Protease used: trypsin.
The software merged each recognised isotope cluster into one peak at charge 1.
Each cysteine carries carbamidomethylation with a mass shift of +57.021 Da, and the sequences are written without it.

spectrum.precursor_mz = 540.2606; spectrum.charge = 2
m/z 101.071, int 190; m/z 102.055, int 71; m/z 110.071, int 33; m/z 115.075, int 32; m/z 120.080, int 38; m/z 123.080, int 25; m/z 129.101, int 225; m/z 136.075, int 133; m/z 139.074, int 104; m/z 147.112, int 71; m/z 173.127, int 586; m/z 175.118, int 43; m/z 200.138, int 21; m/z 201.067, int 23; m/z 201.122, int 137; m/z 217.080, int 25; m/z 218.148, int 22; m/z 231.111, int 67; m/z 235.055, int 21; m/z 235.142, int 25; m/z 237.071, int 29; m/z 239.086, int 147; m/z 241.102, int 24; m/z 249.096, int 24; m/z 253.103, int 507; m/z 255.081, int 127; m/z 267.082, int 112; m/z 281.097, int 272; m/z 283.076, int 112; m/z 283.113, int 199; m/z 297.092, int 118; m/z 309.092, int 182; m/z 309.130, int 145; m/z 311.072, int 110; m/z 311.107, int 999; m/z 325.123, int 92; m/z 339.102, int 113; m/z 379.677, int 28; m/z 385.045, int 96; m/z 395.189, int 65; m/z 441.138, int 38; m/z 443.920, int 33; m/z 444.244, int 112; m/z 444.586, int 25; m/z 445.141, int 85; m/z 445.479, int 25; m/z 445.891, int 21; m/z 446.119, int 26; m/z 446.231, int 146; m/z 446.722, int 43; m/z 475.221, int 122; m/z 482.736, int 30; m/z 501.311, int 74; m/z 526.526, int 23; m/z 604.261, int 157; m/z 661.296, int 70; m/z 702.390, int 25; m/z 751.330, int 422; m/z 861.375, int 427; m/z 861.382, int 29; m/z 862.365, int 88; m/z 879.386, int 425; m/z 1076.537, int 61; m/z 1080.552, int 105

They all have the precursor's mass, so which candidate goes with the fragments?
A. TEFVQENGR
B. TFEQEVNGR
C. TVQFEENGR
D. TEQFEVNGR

Option C.

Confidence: 0.99
Marked peaks:
- a2, 173.13
- y7, 879.39
- y6, 751.33
- imm. Q, 101.07
- y5, 604.26
- b2, 201.12
- y4, 475.22
- y7-NH3, 862.37
- imm. E, 102.06
- y1, 175.12
- imm. F, 120.08
- y7-H2O, 861.38